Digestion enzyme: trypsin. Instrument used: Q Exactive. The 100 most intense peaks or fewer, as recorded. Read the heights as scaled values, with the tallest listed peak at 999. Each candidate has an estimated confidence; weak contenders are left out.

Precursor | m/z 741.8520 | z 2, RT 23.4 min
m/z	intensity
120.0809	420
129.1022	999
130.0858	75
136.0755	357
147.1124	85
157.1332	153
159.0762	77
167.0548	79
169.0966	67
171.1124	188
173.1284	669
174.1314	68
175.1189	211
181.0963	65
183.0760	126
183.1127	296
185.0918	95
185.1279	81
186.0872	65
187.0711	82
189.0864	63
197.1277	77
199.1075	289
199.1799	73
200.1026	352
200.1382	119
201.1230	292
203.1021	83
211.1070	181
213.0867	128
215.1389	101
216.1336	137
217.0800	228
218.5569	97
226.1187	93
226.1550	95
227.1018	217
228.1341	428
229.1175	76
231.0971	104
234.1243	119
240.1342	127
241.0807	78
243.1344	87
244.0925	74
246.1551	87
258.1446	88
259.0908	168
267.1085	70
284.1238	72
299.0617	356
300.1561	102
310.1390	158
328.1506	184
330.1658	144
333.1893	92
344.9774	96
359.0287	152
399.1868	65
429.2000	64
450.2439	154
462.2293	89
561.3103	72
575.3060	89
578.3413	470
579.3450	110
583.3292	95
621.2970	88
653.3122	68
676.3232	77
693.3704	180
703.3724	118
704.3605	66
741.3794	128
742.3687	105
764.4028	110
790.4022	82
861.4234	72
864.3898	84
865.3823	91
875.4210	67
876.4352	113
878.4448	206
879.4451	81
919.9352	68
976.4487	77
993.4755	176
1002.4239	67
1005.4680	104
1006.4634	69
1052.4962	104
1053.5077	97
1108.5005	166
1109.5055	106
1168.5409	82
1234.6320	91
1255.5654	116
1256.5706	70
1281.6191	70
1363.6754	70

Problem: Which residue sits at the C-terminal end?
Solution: Residue: lysine (K).

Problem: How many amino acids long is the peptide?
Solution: Length: 12 residues.

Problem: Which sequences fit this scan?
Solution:
1. LNFDDNADFRQK - confident

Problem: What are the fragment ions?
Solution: 120.0809 F immonium | 129.1022 y1-H2O | 130.0858 y1-NH3 | 147.1124 y1 | 200.1382 a2 | 211.1070 b2-NH3 | 228.1341 b2 | 258.1446 y2-NH3 | 561.3103 y4-NH3 | 578.3413 y4 | 579.3450 y4 iso1 | 693.3704 y5 | 764.4028 y6 | 861.4234 y7-NH3 | 878.4448 y7 | 879.4451 y7 iso1 | 976.4487 y8-NH3 | 993.4755 y8 | 1108.5005 y9 | 1109.5055 y9 iso1 | 1255.5654 y10 | 1256.5706 y10 iso1

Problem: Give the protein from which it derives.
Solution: Succinate--CoA ligase [ADP-forming] subunit beta, mitochondrial (AA0117_g1765, A0A4Q4NY98, Alternaria alternata), residues 253 to 264; number of other genes with the same peptide: 1.